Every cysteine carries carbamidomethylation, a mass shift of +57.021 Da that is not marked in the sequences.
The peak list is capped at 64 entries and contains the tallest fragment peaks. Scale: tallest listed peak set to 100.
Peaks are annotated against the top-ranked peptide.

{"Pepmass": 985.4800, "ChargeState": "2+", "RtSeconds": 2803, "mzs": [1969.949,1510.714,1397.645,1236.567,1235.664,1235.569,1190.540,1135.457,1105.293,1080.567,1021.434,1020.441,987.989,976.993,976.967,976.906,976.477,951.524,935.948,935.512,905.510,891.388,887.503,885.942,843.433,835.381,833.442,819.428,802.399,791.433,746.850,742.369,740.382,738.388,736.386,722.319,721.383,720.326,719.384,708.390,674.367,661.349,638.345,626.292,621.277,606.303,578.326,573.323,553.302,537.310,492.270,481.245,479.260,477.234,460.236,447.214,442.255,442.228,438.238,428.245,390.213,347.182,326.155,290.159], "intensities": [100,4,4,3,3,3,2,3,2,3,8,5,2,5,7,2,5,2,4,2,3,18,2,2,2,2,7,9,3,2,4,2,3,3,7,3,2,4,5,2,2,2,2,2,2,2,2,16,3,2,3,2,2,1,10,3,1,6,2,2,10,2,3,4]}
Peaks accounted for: 390.213: y4, 442.228: b5-H2O, 460.236: b5, 573.323: b6, 708.390: a7, 720.326: y7, 736.386: b7, 746.850: y14-H2O++, 819.428: b8-H2O, 891.388: y9, 935.948: y18++, 976.477: precursor-H2O++, 976.967: precursor-NH3++, 1020.441: y10, 1397.645: y13, 1510.714: y14, 1969.949: precursor
Peptide candidates:
- VTGTTIYTIEGNTNDTGGR (strong, 90%)
Calculated mass: 1968.9389 Da
Precursor error: +3.3 ppm
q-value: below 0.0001
From protein: CHAP domain containing protein (Fjoh_2070, A5FI76)
Position in protein: 111-129
Observed mass: 1968.945 Da
Order not shown by the fragments: T2-T5, T8-I9, G11-N12, T13-D15, T16-R19

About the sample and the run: Taxonomy: Flavobacterium johnsoniae. Protein cleavage by trypsin. Data were collected on timsTOF Pro.